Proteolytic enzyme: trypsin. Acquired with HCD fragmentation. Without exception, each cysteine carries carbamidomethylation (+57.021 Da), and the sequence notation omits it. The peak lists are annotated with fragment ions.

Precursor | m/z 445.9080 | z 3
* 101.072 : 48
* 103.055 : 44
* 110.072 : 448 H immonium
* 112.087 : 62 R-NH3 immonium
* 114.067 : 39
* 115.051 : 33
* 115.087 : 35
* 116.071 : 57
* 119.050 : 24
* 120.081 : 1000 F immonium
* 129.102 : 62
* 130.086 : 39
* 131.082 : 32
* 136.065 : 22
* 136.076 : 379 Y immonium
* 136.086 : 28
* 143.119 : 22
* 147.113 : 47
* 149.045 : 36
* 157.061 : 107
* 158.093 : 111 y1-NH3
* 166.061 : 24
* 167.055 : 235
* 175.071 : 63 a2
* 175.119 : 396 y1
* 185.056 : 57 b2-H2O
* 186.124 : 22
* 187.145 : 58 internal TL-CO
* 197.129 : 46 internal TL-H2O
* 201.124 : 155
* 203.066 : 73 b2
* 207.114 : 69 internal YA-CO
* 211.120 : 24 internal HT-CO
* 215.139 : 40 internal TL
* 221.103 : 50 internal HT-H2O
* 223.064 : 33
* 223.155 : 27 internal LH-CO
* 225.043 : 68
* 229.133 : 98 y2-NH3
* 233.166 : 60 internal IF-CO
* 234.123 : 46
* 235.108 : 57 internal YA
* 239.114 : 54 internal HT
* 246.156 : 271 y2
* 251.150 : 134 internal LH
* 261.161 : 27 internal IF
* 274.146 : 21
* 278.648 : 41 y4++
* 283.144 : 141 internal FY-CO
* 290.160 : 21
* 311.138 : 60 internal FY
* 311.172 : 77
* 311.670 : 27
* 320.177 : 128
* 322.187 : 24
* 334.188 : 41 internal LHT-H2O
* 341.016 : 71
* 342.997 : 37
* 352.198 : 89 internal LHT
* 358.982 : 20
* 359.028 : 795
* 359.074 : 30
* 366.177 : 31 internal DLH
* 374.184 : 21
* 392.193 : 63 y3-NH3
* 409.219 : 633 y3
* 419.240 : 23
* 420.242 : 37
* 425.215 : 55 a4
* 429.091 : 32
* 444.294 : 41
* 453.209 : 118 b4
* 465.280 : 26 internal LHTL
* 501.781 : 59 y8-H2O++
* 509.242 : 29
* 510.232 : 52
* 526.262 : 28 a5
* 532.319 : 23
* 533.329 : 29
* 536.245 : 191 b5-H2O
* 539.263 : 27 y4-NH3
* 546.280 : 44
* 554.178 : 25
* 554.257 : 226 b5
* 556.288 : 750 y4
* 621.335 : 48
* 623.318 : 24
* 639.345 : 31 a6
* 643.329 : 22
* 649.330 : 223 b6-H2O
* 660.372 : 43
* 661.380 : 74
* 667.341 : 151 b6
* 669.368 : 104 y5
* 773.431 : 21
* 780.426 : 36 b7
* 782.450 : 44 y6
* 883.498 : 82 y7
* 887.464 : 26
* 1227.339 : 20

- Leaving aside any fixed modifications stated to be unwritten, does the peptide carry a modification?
  No, there is none to report.

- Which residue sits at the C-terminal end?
  Arginine (R).

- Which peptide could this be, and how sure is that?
  SDLHTLIFYAR (99%)

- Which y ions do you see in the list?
  y1, y2, y3, y4, y5, y6 and y7.

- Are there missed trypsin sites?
  Missed cleavages: none.

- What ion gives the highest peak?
  Assignment for m/z 120.081: F immonium, i.e. the immonium ion of phenylalanine.

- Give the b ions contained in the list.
  b2, b4, b5, b6 and b7.